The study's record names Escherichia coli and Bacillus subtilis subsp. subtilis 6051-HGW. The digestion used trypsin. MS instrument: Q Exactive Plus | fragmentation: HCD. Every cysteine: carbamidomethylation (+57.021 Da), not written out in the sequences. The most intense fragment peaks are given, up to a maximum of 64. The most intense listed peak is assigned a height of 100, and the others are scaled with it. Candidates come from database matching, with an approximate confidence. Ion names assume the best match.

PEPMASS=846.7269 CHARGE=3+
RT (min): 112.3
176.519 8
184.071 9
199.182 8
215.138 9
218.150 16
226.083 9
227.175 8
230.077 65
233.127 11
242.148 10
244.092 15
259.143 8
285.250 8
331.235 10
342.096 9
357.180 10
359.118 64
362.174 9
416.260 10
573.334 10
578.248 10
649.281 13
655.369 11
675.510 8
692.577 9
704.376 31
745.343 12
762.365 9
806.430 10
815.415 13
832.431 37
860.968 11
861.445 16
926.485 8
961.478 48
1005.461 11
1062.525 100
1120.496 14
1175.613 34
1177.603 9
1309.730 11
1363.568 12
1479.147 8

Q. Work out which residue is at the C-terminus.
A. Lysine, written K.

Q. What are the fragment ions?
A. 218.15: y2+, 331.24: y3+, 573.33: y5+, 704.38: y6+, 832.43: y7+, 961.48: y8+, 1062.53: y9+, 1175.61: y10+, 230.08: b2+, 359.12: b3+, 1120.50: b10+, 1363.57: b12+, 815.42: y7-NH3+, 342.10: b3-NH3+, 215.14: IT internal, 226.08: NE-H2O internal, 242.15: QL internal, 244.09: NE internal, 357.18: INE internal, 362.17: PYT internal, 578.25: PYTTD internal, 649.28: PYTTDA internal

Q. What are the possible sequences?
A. NDEPYTTDAINEITEQMNQLAK
Chance of being right: 0.99

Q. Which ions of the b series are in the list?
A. b2, b3, b10 and b12.

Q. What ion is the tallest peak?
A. m/z 1062.525 represents y9+, namely the last 9 residues (TEQMNQLAK), charge 1+.

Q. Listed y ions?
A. y2, y3, y5, y6, y7, y8, y9 and y10.